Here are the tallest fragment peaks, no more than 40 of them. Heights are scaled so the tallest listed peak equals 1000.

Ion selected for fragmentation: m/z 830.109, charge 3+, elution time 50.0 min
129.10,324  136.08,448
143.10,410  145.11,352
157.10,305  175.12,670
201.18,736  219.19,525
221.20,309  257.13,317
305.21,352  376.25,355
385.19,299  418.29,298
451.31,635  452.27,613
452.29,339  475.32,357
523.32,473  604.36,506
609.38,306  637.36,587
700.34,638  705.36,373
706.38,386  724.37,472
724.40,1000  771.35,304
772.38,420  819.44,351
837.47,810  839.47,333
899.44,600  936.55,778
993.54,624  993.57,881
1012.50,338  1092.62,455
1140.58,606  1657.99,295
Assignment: [iTRAQ8plex]-FANSLVGVQQQLQAFNTYR
Assignment confidence: 99%
Explained intensity: 52%
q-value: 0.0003
Protein's organism: Felis catus
Measured neutral mass: 2487.305 Da
Identified fragments:
129.10	int. VG-CO
136.08	immonium Y
157.10	int. VG
175.12	y1
257.13	int. QQ
305.21	tag ion
523.32	b2
609.38	a3
637.36	b3
700.34	y5
706.38	b4-H2O
724.40	b4
837.47	b5
899.44	y7
936.55	b6
993.57	b7
1092.62	b8
1140.58	y9

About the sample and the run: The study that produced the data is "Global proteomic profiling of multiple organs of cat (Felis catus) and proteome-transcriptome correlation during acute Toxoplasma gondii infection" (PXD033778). The biological material was derived from Felis catus. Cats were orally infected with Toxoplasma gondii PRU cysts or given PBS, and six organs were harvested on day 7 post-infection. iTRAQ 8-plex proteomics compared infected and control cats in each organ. Conditions of this sample: time: 7 days post-infection. Proteolysis: trypsin. The measurements were made on TripleTOF 5600.